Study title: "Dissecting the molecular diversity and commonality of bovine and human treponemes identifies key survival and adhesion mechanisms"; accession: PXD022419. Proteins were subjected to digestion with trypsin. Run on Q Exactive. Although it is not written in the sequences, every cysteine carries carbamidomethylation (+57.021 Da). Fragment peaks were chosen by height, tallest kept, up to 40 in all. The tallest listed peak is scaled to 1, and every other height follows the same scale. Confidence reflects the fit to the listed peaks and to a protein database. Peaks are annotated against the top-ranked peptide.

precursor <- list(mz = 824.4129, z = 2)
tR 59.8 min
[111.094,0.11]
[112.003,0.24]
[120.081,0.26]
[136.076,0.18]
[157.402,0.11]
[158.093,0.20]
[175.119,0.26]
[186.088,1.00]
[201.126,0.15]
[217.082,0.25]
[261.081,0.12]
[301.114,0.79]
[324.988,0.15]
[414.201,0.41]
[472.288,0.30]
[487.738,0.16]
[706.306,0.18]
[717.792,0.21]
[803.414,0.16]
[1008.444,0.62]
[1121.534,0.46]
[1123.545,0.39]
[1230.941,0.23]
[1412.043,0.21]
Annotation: 175.119 = y1 +R, 472.288 = y4 +LSP, 1121.534 = y9, 186.088 = b2 +NA, 301.114 = b3 +D, 414.201 = b4 +L, 158.093 = a2, 120.081 = imm F
Proposed peptide: NADLIIFNCDLSPR - confident
Modifications: only the fixed ones
Elemental formula: C71H114N20O23S
Monoisotopic mass: 1646.8086 Da
Error: +1.6 ppm
Bonds covered: 6 of 13
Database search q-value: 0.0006
Neutral mass: 1646.811 Da